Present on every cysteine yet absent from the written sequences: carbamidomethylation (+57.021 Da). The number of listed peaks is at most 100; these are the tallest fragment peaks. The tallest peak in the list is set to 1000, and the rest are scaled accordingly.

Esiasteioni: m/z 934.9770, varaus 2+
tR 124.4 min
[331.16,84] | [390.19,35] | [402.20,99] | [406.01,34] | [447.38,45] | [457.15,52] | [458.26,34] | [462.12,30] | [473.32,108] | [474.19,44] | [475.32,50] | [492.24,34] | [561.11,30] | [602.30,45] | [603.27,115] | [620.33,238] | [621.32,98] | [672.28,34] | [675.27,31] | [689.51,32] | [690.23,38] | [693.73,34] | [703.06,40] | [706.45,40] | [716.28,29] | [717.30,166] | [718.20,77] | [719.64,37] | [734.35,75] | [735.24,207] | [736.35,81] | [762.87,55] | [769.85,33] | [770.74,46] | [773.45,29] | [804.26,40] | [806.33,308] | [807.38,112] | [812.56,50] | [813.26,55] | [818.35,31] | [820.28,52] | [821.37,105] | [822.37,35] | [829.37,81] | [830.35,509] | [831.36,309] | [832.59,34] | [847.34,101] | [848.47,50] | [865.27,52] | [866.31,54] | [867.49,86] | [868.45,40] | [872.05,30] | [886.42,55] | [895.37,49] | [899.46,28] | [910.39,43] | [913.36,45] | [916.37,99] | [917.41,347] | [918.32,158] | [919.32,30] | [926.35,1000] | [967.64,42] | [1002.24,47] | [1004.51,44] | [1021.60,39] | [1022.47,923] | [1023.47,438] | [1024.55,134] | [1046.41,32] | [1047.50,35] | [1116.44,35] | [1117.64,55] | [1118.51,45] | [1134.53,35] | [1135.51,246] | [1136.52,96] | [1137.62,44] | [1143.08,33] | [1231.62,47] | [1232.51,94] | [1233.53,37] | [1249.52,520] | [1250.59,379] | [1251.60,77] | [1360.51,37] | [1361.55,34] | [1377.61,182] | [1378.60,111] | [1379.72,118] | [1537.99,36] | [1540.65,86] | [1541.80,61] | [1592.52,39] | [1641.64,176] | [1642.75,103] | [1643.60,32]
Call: QVTYQNLSEADFAAALK
Certainty: 0.99
Elemental formula: C83H129N21O28 | Monoisotopic mass: 1867.9316 Da | Taxon: Escherichia coli | Order not shown by the fragments: Q1-V2, S8-E9, A15-K17
Peaks accounted for: y3 331.16; y4 402.20; y5 473.32; y6 620.33; y7 735.24; y8 806.33; y10 1022.47; y11 1135.51; y12 1249.52; y13 1377.61; y14 1540.65; y15 1641.64; y15 2+ 821.37; b4 492.24; b6 734.35; b7 847.34; b10 1134.53; y10-H2O 1004.51; y13-NH3 1360.51; b6-H2O 716.28; b7-H2O 829.37; b7-NH3 830.35; b8-H2O 916.37; b9-NH3 1046.41; b10-H2O 1116.44; y6-NH3 or b5-NH3 603.27; b6-NH3 or y7-H2O 717.30; b8-NH3 or y9-H2O 917.41; b11-NH3 or y12-NH3 1232.51; precursor-H2O 2+ 926.35; y6 iso1 621.32; y7 iso1 736.35; y8 iso1 807.38; b7-NH3 iso1 831.36; b7 iso1 848.47; y10 iso1 1023.47; y11 iso1 1136.52; y12 iso1 1250.59; y13-NH3 iso1 1361.55; y14 iso1 1541.80; y15 iso1 1642.75

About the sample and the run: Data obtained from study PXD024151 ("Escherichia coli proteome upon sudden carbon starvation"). This one is from Escherichia coli. Sample conditions: material: cells. The proteins were cleaved with trypsin. Fragmentation: CID; instrument: LTQ Orbitrap Elite. Expect fragment mass errors of up to 0.5 m/z.